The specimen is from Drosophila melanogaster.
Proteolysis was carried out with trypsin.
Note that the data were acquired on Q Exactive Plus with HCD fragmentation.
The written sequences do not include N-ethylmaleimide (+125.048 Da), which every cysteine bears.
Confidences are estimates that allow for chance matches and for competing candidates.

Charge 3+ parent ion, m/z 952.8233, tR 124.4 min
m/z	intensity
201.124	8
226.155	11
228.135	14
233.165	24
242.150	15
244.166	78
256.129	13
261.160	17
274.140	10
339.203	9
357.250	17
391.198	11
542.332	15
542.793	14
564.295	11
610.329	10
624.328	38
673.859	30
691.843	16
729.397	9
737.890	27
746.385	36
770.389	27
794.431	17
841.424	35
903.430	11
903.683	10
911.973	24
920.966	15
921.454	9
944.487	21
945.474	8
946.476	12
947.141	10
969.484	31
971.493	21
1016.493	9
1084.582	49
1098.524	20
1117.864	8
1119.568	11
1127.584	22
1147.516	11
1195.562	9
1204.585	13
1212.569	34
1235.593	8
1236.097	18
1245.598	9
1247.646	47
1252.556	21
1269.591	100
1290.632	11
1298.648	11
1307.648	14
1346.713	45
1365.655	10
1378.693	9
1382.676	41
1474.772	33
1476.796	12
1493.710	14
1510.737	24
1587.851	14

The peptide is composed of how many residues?
Residues: 25.

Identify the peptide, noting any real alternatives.
FLEEARPGAIYVQLGNEQACGQLPK, 0.99

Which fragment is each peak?
| m/z | ion |
|---|---|
| 244.166 | y2 |
| 357.250 | y3 |
| 542.332 | y5 |
| 770.389 | y6 |
| 841.424 | y7 |
| 969.484 | y8 |
| 1098.524 | y9 |
| 1212.569 | y10 |
| 1269.591 | y11 |
| 1382.676 | y12 |
| 691.843 | y12^2 |
| 1510.737 | y13 |
| 1298.648 | y23^2 |
| 261.160 | b2 |
| 746.385 | b6 |
| 971.493 | b9 |
| 1084.582 | b10 |
| 542.793 | b10^2 |
| 1247.646 | b11 |
| 624.328 | b11^2 |
| 1346.713 | b12 |
| 673.859 | b12^2 |
| 1474.772 | b13 |
| 737.890 | b13^2 |
| 1587.851 | b14 |
| 794.431 | b14^2 |
| 944.487 | b17^2 |
| 226.155 | y2-H2O |
| 1252.556 | y11-NH3 |
| 1365.655 | y12-NH3 |
| 1493.710 | y13-NH3 |
| 233.165 | a2 |
| 947.141 | parent-NH3^3 |
| 228.135 | int(VQ) |
| 242.150 | int(QL) |
| 339.203 | int(QLP) |
| 391.198 | int(YVQ) |

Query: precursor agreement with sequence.
The theoretical value, m/z 952.8165, yields a relative error of +7.2 ppm.

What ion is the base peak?
What appears at m/z 1269.591 is y11, namely the last 11 residues (GNEQACGQLPK), charge 1+.

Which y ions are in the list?
y2, y3, y5, y6, y7, y8, y9, y10, y11, y12, y13 and y23.

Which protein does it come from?
RE07815p (Ugt317A1, Q9W228), residues 291 to 315.